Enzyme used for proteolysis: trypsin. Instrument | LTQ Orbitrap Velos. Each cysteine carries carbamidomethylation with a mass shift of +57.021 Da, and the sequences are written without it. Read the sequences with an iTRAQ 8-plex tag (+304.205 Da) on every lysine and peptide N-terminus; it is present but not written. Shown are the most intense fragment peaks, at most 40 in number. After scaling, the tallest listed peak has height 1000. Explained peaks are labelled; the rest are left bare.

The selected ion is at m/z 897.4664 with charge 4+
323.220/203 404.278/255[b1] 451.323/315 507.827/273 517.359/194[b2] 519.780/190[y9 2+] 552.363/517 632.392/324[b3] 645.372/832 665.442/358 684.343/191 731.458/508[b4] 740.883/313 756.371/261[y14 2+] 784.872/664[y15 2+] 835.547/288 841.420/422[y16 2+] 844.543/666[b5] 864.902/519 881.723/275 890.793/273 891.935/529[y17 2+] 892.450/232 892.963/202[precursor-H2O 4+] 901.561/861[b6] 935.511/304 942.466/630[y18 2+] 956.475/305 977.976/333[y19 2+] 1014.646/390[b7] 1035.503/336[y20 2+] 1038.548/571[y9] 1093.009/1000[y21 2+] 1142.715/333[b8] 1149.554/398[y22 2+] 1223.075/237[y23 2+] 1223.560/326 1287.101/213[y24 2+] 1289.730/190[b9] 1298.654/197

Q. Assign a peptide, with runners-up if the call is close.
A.
1. VIDVLGLQM(ox)IDDATTLGGDETAPLHANPAYR | 99%

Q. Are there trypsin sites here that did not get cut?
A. It has none.

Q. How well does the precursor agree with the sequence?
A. m/z (calc) = 897.4646; error = +2.0 ppm.

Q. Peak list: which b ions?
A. b1, b2, b3, b4, b5, b6, b7, b8 and b9.